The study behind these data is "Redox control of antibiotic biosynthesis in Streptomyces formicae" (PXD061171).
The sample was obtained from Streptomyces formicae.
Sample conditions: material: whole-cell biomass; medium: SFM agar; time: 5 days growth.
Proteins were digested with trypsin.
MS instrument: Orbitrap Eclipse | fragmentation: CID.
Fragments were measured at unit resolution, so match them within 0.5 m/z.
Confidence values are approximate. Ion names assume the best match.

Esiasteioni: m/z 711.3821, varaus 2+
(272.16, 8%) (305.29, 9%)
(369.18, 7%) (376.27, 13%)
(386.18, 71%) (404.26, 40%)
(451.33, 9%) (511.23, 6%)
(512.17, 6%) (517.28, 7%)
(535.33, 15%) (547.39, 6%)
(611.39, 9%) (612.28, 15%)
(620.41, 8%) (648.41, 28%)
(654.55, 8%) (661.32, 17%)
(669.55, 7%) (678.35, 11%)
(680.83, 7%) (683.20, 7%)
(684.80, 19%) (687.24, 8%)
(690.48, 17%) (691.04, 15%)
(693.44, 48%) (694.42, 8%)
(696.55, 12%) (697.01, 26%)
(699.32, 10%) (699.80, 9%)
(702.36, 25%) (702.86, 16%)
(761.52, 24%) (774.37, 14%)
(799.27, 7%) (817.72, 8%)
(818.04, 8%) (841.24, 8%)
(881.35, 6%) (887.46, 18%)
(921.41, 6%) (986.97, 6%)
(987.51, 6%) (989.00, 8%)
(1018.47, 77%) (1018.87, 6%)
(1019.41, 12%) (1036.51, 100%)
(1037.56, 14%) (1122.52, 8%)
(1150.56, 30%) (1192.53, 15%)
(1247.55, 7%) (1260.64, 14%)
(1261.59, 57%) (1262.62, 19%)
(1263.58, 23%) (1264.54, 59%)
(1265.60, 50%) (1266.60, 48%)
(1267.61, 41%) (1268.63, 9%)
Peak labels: 272.16 is y2 +PR, 386.18 is y3 +N, 661.32 is y5 +C(+57.02)D, 774.37 is y6 +I, 887.46 is y7 +I, 1018.47 is y8 +M, 404.26 is b1 +(+304.21)-V, 535.33 is b2 +M, 648.41 is b3 +I, 761.52 is b4 +I, 921.41 is b5 +C(+57.02), 1036.51 is b6 +D, 1150.56 is b7 +N, 1247.55 is b8 +P, 369.18 is y3-NH3, 517.28 is b2-H2O, 376.27 is a1, 620.41 is a3, 702.36 is p-H2O²⁺, 1037.56 is b6 isotope
Candidate sequences: {"(+304.21)-VMIIC(+57.02)DNPR": "very high"}
Modified residues: a TMTpro tag on the N-terminus and carbamidomethylation on C5
Calculated mass: 1420.7491 Da
Protein: Large ribosomal subunit protein bL36 (rpmJ, A0A291QEA8)